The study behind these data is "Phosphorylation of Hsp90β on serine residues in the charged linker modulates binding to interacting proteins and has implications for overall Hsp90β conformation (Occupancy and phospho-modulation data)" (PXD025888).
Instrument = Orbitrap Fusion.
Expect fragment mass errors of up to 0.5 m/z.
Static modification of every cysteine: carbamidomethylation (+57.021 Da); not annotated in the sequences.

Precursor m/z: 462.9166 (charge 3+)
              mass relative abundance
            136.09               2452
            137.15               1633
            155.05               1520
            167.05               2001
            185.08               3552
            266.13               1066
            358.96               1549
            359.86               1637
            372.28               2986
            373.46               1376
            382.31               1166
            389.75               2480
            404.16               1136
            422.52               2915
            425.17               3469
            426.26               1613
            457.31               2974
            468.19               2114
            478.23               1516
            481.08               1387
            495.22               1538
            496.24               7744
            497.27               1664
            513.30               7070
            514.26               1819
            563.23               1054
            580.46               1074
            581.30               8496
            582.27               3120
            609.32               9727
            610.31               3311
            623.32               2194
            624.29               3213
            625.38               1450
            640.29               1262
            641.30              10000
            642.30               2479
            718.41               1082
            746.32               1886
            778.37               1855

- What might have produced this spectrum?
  {"R[Label:13C(6)15N(4)]EEAIHQSQLR[Label:13C(6)15N(4)]": "99%"}

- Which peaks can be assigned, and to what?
  185.08 (y1+); 426.26 (y3+); 513.30 (y4+); 641.30 (y5+); 778.37 (y6+); 389.75 (y6++); 425.17 (b3+); 496.24 (b4+); 609.32 (b5+); 746.32 (b6+); 167.05 (y1-H2O+); 495.22 (y4-H2O+); 623.32 (y5-H2O+); 478.23 (b4-H2O+); 468.19 (a4+); 497.27 (b4+ 13C); 514.26 (y4+ 13C); 610.31 (b5+ 13C); 642.30 (y5+ 13C)

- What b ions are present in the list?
  b3, b4, b5 and b6.

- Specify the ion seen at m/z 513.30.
  m/z 513.30 is assigned as y4+, that is, the last 4 residues (SQLR), charge 1+.

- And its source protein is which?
  Outer dense fiber protein 2 (ODF2, Q5BJF6), residues 690 to 700.